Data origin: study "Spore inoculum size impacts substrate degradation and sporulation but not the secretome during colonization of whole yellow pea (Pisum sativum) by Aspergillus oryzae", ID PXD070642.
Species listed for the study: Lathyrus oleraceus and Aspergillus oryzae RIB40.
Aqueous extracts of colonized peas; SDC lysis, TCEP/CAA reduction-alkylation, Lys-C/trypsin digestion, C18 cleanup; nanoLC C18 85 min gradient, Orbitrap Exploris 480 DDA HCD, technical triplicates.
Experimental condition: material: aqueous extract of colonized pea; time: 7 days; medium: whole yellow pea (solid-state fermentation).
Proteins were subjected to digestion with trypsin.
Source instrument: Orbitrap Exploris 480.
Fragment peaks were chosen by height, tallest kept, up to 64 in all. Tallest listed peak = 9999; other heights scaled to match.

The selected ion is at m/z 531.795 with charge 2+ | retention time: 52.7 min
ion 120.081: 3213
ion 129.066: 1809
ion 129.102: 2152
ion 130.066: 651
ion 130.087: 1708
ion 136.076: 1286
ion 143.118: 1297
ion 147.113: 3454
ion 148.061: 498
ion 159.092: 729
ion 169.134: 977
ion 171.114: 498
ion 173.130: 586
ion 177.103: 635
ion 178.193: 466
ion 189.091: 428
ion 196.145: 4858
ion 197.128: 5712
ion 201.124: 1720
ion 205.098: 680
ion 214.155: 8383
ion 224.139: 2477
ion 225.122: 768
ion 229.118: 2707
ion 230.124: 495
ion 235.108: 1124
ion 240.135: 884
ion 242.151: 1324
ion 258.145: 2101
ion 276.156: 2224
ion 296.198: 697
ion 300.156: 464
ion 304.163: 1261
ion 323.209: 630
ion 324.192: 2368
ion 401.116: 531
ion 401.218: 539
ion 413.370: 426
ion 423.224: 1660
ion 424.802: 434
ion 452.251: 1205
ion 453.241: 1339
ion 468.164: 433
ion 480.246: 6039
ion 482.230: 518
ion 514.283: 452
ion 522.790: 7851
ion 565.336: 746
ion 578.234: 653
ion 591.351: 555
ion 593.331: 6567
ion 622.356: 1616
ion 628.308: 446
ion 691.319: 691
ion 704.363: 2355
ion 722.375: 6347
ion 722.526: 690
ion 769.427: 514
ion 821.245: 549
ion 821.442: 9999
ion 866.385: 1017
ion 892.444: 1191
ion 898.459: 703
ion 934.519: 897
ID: QIVELGFEK
How sure: very strong, 99%
Modified residues: none
Chemical formula: C49H79N11O15
Explained intensity: 72%
Protein match: DNA, SC001 (AO090001000291, Q2UNN7)
Residues: 312-320
Protein's organism: Aspergillus oryzae
Measured neutral mass: 1061.575 Da
Order not fixed by the main ion series: none
Fragment assignments:
y1: 147.113
y2: 276.156
y3: 423.224
y4: 480.246
y5: 593.331
y6: 722.375
y7: 821.442
y8: 934.519
b2: 242.151
y1-18: 129.102
y1-17: 130.087
y2-18: 258.145
y6-18: 704.363
b2-18: 224.139
b2-17: 225.122
b3-18: 323.209
b3-17: 324.192
b4-18: 452.251
b5-18: 565.336
b6-18: 622.356
b7-18: 769.427
a2: 214.155
parent-18^2: 522.790
int(LG-28): 143.118
int(LG): 171.114
int(GF-28): 177.103
int(VE-28): 201.124
int(GF): 205.098
int(VE): 229.118
int(ELG): 300.156
imm(F): 120.081